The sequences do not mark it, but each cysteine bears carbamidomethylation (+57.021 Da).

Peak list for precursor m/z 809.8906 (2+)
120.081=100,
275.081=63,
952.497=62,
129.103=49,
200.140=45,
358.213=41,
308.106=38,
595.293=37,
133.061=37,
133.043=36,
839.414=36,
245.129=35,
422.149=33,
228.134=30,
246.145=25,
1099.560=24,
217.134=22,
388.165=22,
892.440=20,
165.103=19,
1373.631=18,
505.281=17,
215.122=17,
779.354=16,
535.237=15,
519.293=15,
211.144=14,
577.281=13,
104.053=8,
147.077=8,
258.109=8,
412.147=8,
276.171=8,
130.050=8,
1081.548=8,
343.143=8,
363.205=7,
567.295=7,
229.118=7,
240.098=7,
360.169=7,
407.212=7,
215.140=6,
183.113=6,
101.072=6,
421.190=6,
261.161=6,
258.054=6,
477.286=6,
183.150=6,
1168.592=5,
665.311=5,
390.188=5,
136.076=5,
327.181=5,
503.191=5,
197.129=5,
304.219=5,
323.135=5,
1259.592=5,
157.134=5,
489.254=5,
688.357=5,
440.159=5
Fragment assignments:
| m/z | ion |
|---|---|
| 133.061 | y1 |
| 246.145 | y2 |
| 276.171 | b2 |
| 363.205 | b3 |
| 595.293 | b5 |
| 839.414 | b7 |
| 952.497 | b8 |
| 1099.560 | b9 |
| 1259.592 | b10 |
| 1373.631 | b11 |
| 228.134 | y2-H2O |
| 229.118 | y2-NH3 |
| 503.191 | y4-NH3 |
| 577.281 | b5-H2O |
| 1081.548 | b9-H2O |
| 567.295 | a5 |
| 358.213 | int. PFL |
| 388.165 | int. CNI |
| 421.190 | int. LFC |
| 422.149 | int. FCN |
| 489.254 | int. MPFL |
| 505.281 | int. PFLF |
| 535.237 | int. LFCN |
| 665.311 | int. PFLFC |
| 779.354 | int. PFLFCN |
| 104.053 | imm M |
| 120.081 | imm F |
| 133.043 | imm C(cam) |
Rank 1: KFSTMPFLFCNIN [99%]
Modified residues: only the fixed ones | Bonds covered: 9 of 12 | Organism: Homo sapiens | Termini: one end was not made by the enzyme

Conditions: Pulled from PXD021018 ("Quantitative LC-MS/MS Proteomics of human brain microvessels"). The sample under study is from Homo sapiens. Brain microvessel protein solubilised with sodium deoxycholate, FASP digestion with Lys-C and trypsin, C18 desalting; 180 min reversed-phase gradient on UltiMate 3000 nanoLC coupled to Q Exactive HF, positive mode data-dependent acquisition. Sample details: material: brain microvessels; extract: tryptic peptides (FASP). Peptides were generated by digestion with trypsin. The fragmentation method was HCD, and the measurements were made on Q Exactive HF.